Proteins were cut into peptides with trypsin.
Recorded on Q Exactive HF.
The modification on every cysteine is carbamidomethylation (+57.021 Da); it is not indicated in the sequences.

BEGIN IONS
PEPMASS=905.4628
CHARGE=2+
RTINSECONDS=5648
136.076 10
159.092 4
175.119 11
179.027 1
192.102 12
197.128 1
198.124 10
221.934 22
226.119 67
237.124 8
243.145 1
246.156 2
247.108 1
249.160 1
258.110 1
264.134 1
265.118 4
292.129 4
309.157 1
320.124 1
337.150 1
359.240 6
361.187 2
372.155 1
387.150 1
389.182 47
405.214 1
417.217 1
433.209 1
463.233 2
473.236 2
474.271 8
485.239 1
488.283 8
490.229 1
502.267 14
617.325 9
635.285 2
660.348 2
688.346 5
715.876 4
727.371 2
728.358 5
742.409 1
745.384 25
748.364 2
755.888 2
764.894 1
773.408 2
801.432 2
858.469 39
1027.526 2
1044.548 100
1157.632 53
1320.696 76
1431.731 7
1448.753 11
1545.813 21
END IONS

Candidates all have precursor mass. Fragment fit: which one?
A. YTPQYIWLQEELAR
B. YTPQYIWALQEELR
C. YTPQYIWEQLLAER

A, which is YTPQYIWLQEELAR. Tally of matched b and y ions: 15 for A, 10 for B and 11 for C.

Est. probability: 99%
Fragment ions: 175.12 y1+ | 246.16 y2+ | 359.24 y3+ | 488.28 y4+ | 617.33 y5+ | 745.38 y6+ | 858.47 y7+ | 1044.55 y8+ | 1157.63 y9+ | 1320.70 y10+ | 1448.75 y11+ | 1545.81 y12+ | 773.41 y12++ | 265.12 b2+ | 490.23 b4+ | 727.37 y6-H2O+ | 728.36 y6-NH3+ | 1027.53 y8-NH3+ | 1431.73 y11-NH3+ | 715.88 y11-H2O++ | 764.89 y12-NH3++ | 247.11 b2-H2O+ | 635.29 b5-H2O+ | 748.36 b6-H2O+ | 237.12 a2+ | 198.12 PQ-CO internal | 226.12 PQ internal | 258.11 QE internal | 264.13 QY-CO internal | 292.13 QY internal | 387.15 QEE internal | 389.18 PQY internal | 405.21 QYI internal | 463.23 YIW internal | 502.27 PQYI internal | 688.35 PQYIW internal | 801.43 PQYIWL internal | 136.08 imm Y | 159.09 imm W